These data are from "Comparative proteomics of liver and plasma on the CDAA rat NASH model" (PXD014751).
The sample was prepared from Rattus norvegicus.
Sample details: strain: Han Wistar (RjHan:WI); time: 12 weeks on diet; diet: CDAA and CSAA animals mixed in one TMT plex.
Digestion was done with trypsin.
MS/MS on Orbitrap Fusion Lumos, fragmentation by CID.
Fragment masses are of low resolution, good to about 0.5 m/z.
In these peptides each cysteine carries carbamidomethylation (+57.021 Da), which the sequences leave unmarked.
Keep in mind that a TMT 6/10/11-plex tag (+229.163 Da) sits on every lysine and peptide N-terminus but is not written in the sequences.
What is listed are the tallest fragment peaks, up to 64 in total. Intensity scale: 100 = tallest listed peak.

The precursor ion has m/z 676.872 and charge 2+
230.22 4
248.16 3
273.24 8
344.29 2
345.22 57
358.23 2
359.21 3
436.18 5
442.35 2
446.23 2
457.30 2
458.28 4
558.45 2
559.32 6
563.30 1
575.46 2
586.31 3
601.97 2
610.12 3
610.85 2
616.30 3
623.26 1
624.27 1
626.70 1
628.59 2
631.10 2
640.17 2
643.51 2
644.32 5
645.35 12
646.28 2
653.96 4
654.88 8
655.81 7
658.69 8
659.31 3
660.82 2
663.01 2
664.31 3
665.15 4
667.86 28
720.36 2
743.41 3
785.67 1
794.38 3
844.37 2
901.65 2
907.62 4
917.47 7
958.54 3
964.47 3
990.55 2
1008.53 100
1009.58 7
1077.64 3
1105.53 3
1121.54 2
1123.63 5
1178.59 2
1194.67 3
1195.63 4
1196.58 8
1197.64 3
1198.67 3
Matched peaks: 345.22 = b1+, 446.23 = b2+, 559.32 = b3+, 644.32 = a4+, 664.31 = y7-NH3+, 667.86 = p-H2O++, 743.41 = b5+, 794.38 = y8+, 844.37 = b6+, 907.62 = y9+, 958.54 = b8+, 990.55 = y10-H2O+, 1008.53 = y10+, 1009.58 = y10+ isotope, 1178.59 = b10+
Best candidate: N(+0.98)TIIATGGYGR
Posterior probability: 98%
Formula: C56[13C]4H98N15[15N]O19
Explained intensity: 58%
Backbone bonds with an ion: 7 of 10
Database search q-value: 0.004
Protein match: Succinate dehydrogenase [ubiquinone] flavoprotein subunit, mitochondrial (Sdha, Q920L2)
Order taken from the database: I4-A5, Y9-G10